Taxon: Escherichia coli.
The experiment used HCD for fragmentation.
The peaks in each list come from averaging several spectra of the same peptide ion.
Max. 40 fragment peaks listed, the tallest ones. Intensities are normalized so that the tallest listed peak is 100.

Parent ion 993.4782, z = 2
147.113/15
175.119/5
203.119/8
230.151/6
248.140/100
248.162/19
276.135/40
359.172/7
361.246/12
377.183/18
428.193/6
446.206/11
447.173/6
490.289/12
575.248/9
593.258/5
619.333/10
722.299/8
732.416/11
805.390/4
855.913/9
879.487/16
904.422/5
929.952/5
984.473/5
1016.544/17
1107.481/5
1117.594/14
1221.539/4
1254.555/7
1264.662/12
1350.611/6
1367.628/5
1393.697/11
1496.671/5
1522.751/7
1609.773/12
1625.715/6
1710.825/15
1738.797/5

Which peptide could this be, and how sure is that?
[Carbamidomethyl]-AFTSEEFTHFLEELTK
Est. probability: 99%
Other possibilities: none

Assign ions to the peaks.
* 147.113 = y1
* 230.151 = y2-H2O
* 248.140 = a2
* 248.162 = y2
* 276.135 = b2
* 359.172 = b3-H2O
* 361.246 = y3
* 377.183 = b3
* 446.206 = b4-H2O
* 447.173 = internal TSEE
* 490.289 = y4
* 575.248 = b5-H2O
* 593.258 = b5
* 619.333 = y5
* 722.299 = b6
* 732.416 = y6
* 805.390 = y13++
* 855.913 = y14++
* 879.487 = y7
* 984.473 = prec-H2O++
* 1016.544 = y8
* 1107.481 = b9
* 1117.594 = y9
* 1254.555 = b10
* 1264.662 = y10
* 1367.628 = b11
* 1393.697 = y11
* 1496.671 = b12
* 1522.751 = y12
* 1609.773 = y13
* 1625.715 = b13
* 1710.825 = y14
* 1738.797 = b14

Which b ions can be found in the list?
b2, b3, b5, b6, b9, b10, b11, b12, b13 and b14.

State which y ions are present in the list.
y1, y2, y3, y4, y5, y6, y7, y8, y9, y10, y11, y12, y13 and y14.